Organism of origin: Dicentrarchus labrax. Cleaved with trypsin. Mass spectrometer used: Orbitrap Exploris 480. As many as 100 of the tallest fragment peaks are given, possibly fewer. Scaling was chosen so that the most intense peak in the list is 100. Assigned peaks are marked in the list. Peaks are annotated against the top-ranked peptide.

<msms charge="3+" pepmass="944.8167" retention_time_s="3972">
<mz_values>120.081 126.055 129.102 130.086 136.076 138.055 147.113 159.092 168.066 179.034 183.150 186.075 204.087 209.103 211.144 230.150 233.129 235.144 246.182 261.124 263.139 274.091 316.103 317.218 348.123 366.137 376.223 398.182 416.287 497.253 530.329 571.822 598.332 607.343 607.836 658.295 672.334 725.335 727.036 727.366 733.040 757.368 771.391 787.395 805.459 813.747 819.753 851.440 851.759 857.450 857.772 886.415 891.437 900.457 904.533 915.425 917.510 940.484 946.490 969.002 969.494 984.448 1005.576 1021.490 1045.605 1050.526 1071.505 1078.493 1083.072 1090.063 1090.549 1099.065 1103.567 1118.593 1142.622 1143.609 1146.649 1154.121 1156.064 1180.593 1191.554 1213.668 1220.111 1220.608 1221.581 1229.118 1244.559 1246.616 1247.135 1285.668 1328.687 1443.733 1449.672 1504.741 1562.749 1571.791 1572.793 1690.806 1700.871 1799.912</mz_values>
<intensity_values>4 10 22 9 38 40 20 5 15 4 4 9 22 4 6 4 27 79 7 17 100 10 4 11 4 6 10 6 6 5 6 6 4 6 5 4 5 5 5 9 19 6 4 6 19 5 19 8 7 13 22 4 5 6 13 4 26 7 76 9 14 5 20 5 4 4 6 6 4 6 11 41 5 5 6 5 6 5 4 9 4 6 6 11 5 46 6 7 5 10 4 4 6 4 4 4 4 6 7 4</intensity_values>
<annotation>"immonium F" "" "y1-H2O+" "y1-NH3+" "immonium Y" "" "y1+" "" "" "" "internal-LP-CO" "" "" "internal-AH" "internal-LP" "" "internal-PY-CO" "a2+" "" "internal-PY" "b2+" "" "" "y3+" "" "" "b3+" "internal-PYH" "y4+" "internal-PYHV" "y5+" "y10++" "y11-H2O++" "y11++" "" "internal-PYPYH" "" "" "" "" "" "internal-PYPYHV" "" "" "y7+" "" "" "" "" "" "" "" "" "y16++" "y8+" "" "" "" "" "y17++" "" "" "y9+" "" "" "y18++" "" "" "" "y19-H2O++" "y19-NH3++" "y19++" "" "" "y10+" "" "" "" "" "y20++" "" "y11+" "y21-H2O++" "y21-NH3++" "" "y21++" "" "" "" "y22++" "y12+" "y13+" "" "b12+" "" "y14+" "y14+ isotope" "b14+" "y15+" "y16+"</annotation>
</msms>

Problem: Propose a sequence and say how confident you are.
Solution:
#1 YVLPYPYHVEKDDAHTVFQNVGLK 99%

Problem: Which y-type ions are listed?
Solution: y1, y3, y4, y5, y7, y8, y9, y10, y11, y12, y13, y14, y15, y16, y17, y18, y19, y20, y21 and y22.

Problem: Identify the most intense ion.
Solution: m/z 263.139, ion b2+, the first 2 residues (YV), charge 1+.